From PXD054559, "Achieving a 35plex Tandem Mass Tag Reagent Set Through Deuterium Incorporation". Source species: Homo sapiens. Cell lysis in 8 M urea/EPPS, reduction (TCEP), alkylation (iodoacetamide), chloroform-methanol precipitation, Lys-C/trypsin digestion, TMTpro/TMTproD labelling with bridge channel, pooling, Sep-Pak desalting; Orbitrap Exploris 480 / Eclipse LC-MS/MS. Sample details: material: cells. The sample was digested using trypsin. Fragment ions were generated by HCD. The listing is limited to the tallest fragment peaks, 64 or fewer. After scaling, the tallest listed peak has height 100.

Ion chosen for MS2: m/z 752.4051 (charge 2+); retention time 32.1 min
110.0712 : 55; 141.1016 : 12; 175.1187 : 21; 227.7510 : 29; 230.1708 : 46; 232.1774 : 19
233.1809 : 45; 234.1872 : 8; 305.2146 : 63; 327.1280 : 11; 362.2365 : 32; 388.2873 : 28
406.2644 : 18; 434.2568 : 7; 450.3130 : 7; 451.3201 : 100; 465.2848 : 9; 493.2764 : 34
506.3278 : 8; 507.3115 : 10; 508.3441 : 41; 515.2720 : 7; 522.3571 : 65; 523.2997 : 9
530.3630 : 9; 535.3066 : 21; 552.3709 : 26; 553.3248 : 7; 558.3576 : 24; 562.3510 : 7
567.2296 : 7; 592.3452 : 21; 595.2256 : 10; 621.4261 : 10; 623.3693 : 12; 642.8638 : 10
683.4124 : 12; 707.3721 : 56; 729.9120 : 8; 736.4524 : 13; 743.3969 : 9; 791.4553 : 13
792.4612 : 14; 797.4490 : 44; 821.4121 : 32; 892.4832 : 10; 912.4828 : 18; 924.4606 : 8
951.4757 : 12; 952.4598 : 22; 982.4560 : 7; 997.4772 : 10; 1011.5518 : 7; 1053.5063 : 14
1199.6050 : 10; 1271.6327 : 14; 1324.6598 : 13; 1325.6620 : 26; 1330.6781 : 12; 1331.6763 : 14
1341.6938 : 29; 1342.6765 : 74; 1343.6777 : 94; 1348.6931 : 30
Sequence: [TMTpro]-GMVDNMTK[TMTpro] (confidence 90%)
Modifications: a TMTpro tag on the N-terminus and a TMTpro tag on K8; Calculated mass: 1502.8082 Da; Mass error: -8.4 ppm; Bond coverage: 7 of 7; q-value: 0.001; Protein's organism: Homo sapiens; Precursor neutral mass: 1502.796 Da
Peak identities: y1 at 451.32; tag ion at 305.21; b4 at 707.37; y4 at 797.45; b2 at 493.28; b5 at 821.41; b1 at 362.24; y2 at 552.37; b6 at 952.46; b3 at 592.35; y5 at 912.48; b7 at 1053.51; y3 at 683.41; a2 at 465.28; parent-H2O^2 at 743.40; a6 at 924.46; y6 at 1011.55